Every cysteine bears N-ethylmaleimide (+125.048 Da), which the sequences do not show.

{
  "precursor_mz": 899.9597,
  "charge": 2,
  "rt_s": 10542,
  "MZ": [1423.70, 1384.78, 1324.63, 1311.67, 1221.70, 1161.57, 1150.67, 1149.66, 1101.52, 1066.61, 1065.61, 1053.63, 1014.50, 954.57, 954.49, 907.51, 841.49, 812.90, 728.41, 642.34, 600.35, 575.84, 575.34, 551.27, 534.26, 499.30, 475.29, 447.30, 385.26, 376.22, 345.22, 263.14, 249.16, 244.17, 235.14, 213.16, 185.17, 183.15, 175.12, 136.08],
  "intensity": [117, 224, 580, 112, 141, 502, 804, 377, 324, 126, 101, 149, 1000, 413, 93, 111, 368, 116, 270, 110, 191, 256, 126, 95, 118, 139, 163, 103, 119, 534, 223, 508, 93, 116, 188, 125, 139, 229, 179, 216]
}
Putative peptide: YVLVYFPANNSADGLR
P(correct): 90%
Mods: none
Formula: C83H123N21O24
Calculated mass: 1797.9050 Da
Mass error: -0.1 ppm
Matched intensity: 46%
Fragment annotation: 1014.50 -> y10; 1324.63 -> y12; 376.22 -> b3; 263.14 -> b2; 1161.57 -> y11; 345.22 -> y3; 136.08 -> immonium Y; 235.14 -> a2; 175.12 -> y1; 475.29 -> b4; 185.17 -> int. VL-CO; 213.16 -> int. VL; 1423.70 -> y13; 447.30 -> a4

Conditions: Origin (species): Drosophila melanogaster. Recorded for this sample: strain: S2R+; material: cells; genotype: control knockdown (lacZ dsRNA). For digestion, trypsin was used. These are HCD spectra acquired on Q Exactive Plus.